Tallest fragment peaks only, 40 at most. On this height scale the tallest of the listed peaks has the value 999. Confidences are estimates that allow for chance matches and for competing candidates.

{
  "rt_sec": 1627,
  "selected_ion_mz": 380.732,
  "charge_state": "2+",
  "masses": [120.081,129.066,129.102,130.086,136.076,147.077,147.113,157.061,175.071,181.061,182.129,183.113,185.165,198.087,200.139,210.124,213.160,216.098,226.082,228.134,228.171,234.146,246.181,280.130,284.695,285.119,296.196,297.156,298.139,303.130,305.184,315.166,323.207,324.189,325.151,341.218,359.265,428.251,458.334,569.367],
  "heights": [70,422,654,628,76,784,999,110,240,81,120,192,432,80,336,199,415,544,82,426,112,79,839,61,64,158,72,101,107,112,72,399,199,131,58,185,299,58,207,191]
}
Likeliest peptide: SSQVIVK - high
PTMs: none | Explained intensity: 80% | Bonds covered: 5 of 6 | Measured neutral mass: 759.449 Da | Order not fixed by the main ion series: none
Annotation:
| m/z | ion |
|---|---|
| 129.102 | y1-H2O |
| 130.086 | y1-NH3 |
| 147.077 | a2 |
| 147.113 | y1 |
| 157.061 | b2-H2O |
| 175.071 | b2 |
| 185.165 | int(VI-CO) |
| 198.087 | int(SQ-H2O) |
| 200.139 | int(QV-CO) |
| 213.160 | int(VI) |
| 216.098 | int(SQ) |
| 228.134 | int(QV) |
| 228.171 | y2-H2O |
| 246.181 | y2 |
| 285.119 | b3-H2O |
| 297.156 | int(SQV-H2O) |
| 303.130 | b3 |
| 315.166 | int(SQV) |
| 341.218 | int(QVI) |
| 359.265 | y3 |
| 428.251 | int(SQVI) |
| 458.334 | y4 |
| 569.367 | y5-NH3 |

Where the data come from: Recorded for this sample: run type: standard. Peptides were fragmented with HCD. No biological sample was used; the peptides were synthesised.